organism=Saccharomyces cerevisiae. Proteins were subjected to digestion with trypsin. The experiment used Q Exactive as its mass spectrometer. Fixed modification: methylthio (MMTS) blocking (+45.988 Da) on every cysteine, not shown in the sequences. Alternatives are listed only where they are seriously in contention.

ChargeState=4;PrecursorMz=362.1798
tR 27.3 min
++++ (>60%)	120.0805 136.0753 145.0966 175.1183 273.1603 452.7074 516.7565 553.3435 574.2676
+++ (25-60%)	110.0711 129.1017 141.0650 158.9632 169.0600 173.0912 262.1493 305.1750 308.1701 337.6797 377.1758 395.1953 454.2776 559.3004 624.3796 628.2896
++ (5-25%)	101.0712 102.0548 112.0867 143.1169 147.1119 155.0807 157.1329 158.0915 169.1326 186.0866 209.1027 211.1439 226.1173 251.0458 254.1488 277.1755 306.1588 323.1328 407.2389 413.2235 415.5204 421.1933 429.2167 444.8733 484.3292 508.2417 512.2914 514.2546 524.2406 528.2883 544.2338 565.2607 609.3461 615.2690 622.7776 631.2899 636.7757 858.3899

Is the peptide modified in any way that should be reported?
No.

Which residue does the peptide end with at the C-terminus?
Arginine, symbol R.

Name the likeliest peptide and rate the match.
IANDKDDEVRDR
Assignment confidence: very high
Next best: none

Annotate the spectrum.
102.05 is imm E, 112.09 is imm R-NH3, 157.13 is a2+, 158.09 is y1-NH3+, 175.12 is y1+, 273.16 is y4++, 337.68 is y5++, 395.20 is y6++, 421.19 is y10+++, 429.22 is y3-NH3+, 444.87 is y11+++, 452.71 is y7++, 508.24 is y8-NH3++, 516.76 is y8++, 528.29 is y4-NH3+, 565.26 is y9-H2O++, 574.27 is y9++, 622.78 is y10-NH3++, 631.29 is y10++